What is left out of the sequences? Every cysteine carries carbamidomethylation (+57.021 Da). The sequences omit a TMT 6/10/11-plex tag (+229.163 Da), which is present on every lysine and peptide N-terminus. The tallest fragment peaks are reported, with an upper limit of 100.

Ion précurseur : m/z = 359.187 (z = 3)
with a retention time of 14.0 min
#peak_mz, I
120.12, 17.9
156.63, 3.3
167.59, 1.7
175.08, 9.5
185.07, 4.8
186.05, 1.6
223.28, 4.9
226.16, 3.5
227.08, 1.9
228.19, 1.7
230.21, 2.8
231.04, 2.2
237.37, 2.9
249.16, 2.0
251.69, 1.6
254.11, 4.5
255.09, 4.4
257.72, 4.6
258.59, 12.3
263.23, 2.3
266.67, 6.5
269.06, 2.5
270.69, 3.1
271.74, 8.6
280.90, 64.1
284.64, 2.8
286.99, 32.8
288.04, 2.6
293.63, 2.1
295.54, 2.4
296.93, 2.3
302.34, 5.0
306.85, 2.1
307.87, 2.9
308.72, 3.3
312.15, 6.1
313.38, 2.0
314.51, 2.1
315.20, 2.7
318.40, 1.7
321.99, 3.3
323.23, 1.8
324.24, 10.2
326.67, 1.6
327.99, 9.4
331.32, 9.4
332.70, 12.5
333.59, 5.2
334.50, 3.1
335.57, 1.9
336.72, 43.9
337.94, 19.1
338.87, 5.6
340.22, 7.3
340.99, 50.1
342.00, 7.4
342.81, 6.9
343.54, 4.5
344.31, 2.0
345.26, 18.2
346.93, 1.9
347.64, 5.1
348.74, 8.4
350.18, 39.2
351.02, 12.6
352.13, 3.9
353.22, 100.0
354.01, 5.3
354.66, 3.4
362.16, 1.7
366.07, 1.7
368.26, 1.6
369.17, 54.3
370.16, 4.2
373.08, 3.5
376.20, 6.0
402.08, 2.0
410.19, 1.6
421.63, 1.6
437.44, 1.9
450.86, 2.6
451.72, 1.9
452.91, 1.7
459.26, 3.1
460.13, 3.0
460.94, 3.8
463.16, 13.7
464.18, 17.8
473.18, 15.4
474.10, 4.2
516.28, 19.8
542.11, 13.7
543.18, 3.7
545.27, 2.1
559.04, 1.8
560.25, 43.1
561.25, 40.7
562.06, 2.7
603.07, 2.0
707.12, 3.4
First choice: DQSFGHR
How sure: 0.99
Modified residues: only the fixed ones; Elemental formula: C43[13C]4H71N14[15N]O14; Intensity explained: 33%; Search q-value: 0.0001; Neutral mass: 1074.539 Da; Residues whose order the peaks leave open: D1-Q2
Identified fragments: 175.08 (y1); 312.15 (y2); 369.17 (y3); 516.28 (y4); 258.59 (y4(2+)); 473.18 (b2); 560.25 (b3); 345.26 (b1 or b4-H2O(2+)); 353.22 (precursor-H2O(3+)); 120.12 (immonium F); 370.16 (y3 iso1); 474.10 (b2 iso1)

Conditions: Sampled organism(s): Mus musculus. Digestion: trypsin. Acquired with CID fragmentation. Fragment m/z values are accurate only to about 0.5.